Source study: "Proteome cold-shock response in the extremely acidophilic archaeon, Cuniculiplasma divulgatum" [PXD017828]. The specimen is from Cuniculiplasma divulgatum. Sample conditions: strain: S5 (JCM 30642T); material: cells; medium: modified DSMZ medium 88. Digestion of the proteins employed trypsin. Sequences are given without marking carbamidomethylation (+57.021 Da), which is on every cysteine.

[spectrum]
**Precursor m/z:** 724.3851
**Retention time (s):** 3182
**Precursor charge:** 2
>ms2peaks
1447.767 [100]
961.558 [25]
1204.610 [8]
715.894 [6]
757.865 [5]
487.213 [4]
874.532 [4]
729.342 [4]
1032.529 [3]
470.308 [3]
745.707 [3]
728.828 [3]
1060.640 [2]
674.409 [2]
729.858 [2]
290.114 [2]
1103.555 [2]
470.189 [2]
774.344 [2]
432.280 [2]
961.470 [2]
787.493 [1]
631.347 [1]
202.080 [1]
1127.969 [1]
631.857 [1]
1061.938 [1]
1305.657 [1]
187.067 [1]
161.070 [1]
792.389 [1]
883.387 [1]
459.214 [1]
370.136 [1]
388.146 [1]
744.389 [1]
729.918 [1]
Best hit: GESNVSSIEITIAK, near certain, 99%
Formula: C61H106N16O24; Precursor mass error: -0.6 ppm; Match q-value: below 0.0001; Protein match: DNA/RNA-binding protein Alba (albA, A0A1N5TRA8); Position in protein: 78-91; Protein's organism: Cuniculiplasma divulgatum; Neutral mass: 1446.756 Da; Order taken from the database: G1-E2, S3-N4, E9-I10, T11-K14
Annotation: 370.136 -> b4-H2O | 388.146 -> b4 | 432.280 -> y4 | 470.189 -> b5-NH3 | 487.213 -> b5 | 631.347 -> y12²⁺ | 674.409 -> y6 | 787.493 -> y7 | 874.532 -> y8 | 961.558 -> y9 | 1060.640 -> y10 | 1447.767 -> precursor